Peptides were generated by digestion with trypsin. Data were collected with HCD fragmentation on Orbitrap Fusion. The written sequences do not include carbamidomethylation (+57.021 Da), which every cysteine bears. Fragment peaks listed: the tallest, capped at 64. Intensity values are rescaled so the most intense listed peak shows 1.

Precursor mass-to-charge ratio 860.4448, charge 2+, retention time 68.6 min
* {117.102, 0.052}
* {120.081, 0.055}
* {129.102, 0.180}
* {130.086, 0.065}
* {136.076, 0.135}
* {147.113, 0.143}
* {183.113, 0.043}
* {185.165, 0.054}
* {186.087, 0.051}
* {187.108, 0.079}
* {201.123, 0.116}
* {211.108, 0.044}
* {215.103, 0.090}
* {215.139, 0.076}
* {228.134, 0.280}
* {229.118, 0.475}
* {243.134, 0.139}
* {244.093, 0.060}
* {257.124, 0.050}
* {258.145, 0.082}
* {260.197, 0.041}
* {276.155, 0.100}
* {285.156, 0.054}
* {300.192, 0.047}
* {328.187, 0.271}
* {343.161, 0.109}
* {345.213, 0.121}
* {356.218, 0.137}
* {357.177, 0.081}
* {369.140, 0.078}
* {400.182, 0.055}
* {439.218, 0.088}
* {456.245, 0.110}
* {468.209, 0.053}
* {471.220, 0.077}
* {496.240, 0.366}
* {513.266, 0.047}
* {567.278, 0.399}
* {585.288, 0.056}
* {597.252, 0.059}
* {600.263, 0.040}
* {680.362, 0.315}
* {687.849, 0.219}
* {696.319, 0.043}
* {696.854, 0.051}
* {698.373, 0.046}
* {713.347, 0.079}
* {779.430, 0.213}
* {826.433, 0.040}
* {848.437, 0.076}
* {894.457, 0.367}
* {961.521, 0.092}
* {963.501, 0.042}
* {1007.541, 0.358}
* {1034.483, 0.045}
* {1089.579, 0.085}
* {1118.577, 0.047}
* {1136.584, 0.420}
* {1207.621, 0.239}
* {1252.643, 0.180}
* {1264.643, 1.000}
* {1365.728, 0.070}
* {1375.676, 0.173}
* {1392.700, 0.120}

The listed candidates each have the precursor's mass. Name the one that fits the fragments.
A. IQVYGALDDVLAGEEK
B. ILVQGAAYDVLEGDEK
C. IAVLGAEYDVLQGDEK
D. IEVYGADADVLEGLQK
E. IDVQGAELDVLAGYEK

E, namely IDVQGAELDVLAGYEK. Matched b and y ions: 2 for A, 2 for B, 2 for C, 2 for D and 20 for E.

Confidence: 0.99
Peak labels: y(12) (1264.643); b(2) (229.118); y(10) (1136.584); y(5) (567.278); y(8) (894.457); y(4) (496.240); y(9) (1007.541); y(6) (680.362); VQ internal (228.134); b(3) (328.187); y(11) (1207.621); y(13)-H2O++ (687.849); y(7) (779.430); y(1)-H2O (129.102); y(13)-NH3 (1375.676); y(1) (147.113); EL internal (243.134); immonium Y (136.076); y(13) (1392.700); a(2) (201.123); b(4) (456.245); DVQ internal (343.161); y(2) (276.155); DV internal (215.103); y(3) (439.218); y(2)-H2O (258.145); DV-CO internal (187.108); b(7) (713.347); EL-CO internal (215.139); y(1)-NH3 (130.086); DVQG internal (400.182); VQG internal (285.156); QG internal (186.087); y(13)++ (696.854); QGA internal (257.124); a(3) (300.192); y(10)-H2O (1118.577); b(5) (513.266); b(2)-H2O (211.108); b(7)-NH3 (696.319); b(8) (826.433)